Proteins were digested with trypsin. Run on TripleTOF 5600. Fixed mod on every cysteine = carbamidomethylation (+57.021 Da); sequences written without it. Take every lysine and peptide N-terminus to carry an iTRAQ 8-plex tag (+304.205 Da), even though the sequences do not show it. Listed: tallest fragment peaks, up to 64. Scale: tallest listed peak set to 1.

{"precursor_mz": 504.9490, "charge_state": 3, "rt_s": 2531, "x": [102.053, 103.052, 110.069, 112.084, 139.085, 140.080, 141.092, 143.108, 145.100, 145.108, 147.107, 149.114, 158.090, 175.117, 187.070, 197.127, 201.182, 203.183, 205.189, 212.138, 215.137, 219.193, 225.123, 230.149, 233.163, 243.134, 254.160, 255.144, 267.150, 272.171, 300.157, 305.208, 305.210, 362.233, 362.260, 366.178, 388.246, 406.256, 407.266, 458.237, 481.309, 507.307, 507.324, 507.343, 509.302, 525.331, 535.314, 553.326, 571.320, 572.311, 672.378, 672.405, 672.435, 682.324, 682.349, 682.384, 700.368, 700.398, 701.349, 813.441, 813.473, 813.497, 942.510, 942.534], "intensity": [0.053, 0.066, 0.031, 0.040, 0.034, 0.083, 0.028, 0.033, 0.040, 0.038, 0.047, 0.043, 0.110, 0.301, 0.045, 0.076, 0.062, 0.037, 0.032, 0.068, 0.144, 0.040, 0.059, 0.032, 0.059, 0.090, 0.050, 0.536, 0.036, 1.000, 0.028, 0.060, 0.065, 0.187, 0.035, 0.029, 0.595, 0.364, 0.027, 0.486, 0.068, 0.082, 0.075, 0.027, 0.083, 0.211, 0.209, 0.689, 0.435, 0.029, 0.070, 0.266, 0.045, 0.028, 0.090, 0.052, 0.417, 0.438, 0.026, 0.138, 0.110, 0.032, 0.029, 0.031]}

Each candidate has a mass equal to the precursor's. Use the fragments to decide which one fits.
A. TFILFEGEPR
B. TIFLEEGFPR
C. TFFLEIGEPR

C. The number of matched b and y ions is 5 for A, 3 for B and 11 for C.

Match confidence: 99%
Labelled peaks:
175.117,y1 +R
272.171,y2 +P
458.237,y4 +GE
571.320,y5 +I
700.368,y6 +E
813.441,y7 +L
406.256,b1 +T
553.326,b2 +F
700.398,b3 +F
813.473,b4 +L
942.534,b5 +E
158.090,y1-NH3
254.160,y2-H2O
255.144,y2-NH3
682.349,y6-H2O
942.510,y8-H2O
535.314,b2-H2O
682.384,b3-H2O
525.331,a2
672.405,a3
187.070,int GE
215.137,int LE-CO
225.123,int LE-H2O
243.134,int LE
300.157,int EIG
102.053,E immonium
305.210,tag ion